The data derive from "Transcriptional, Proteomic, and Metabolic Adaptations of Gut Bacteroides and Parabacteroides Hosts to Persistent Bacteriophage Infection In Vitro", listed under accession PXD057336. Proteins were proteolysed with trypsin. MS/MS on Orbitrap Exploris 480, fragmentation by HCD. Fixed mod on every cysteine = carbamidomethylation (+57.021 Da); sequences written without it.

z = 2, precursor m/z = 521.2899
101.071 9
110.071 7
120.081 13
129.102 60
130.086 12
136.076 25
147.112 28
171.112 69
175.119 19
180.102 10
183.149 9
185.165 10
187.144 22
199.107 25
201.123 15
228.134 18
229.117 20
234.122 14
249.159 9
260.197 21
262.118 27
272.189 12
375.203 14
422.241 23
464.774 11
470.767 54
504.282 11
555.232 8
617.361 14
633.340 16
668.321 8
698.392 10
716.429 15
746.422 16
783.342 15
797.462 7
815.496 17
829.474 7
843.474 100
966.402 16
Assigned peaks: 101.071 (imm(Q)), 129.102 (y1-H2O), 130.086 (y1-NH3), 147.112 (y1), 171.112 (a2), 199.107 (b2), 260.197 (y2), 422.241 (y7²⁺), 470.767 (y8²⁺), 633.340 (y5), 746.422 (y6), 843.474 (y7)
Sequence: TPPLMNQLK (confidence 0.99)
Formula: C46H80N12O13S | Calculated mass: 1040.5689 Da | Mass error: -3.5 ppm | Intensity explained: 53% | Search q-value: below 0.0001 | Neutral mass: 1040.565 Da | Residues the ladder does not order: M5-Q7